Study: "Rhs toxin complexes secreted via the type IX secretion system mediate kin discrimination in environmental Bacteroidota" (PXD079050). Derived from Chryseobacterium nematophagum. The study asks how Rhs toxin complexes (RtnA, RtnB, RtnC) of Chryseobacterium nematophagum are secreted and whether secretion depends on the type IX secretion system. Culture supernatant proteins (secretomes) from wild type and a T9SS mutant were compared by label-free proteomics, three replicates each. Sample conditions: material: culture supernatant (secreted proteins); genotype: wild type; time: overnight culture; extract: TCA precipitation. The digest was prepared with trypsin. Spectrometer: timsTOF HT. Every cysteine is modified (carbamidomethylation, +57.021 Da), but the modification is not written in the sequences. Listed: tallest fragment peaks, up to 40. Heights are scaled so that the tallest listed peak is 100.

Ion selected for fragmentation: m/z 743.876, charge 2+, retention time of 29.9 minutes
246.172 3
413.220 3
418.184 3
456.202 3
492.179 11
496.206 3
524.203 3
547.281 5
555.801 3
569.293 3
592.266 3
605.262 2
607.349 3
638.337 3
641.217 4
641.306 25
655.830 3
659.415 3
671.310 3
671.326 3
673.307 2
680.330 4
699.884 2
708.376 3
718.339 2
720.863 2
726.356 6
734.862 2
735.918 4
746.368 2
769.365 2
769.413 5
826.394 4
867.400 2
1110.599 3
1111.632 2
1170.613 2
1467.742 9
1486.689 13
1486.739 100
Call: TGSMDILKPMHEK
Match confidence: confident
Not ruled out: none
Modifications: none
Molecular formula: C63H107N17O20S2
Bonds covered: 6 of 12
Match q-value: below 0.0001
Neutral mass: 1485.737 Da
Stretches of unproven order: T1-M4, P9-M10, H11-K13
Peak identities:
413.220	y3+ +HEK
641.306	y5+ +PM
769.413	y6+ +K
1110.599	y9+ +DIL
555.801	y9++
492.179	b5+
605.262	b6+ +I
718.339	b7+ +L
547.281	y9-NH3++
655.830	y11-H2O++
734.862	parent-H2O++
1486.739	parent+